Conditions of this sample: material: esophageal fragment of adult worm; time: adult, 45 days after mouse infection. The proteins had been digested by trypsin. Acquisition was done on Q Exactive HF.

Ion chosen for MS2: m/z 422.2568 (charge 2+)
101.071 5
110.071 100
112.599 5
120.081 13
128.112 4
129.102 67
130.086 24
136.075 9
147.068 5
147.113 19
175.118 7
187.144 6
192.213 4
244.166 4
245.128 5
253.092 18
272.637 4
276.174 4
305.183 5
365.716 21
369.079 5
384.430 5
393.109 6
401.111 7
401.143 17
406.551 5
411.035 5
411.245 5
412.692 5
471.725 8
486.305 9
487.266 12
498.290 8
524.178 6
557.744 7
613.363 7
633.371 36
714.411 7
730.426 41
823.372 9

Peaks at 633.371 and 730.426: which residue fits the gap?
The separation is 97.055, consistent with proline (P) at residue mass 97.053.

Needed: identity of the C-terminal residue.
Lysine, K.

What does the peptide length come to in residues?
It has 7 residues.

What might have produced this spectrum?
IPFKNPK
Estimated confidence: near certain

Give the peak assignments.
Imm-F = 120.081, y1-H2O = 129.102, y1-NH3 = 130.086, y1 = 147.113, y2 = 244.166, y6²⁺ = 365.716, b4 = 486.305, int. PFKN = 487.266, y5 = 633.371, y6 = 730.426

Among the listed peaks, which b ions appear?
b4.

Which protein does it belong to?
SERPIN domain-containing protein (A0A5K4F610), residues 223 to 229; the same sequence is also encoded elsewhere (other genes: 6).

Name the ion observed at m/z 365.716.
The identity of the m/z 365.716 peak is y6²⁺: the last 6 residues (PFKNPK), charge 2+.

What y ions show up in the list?
y1, y2, y5 and y6.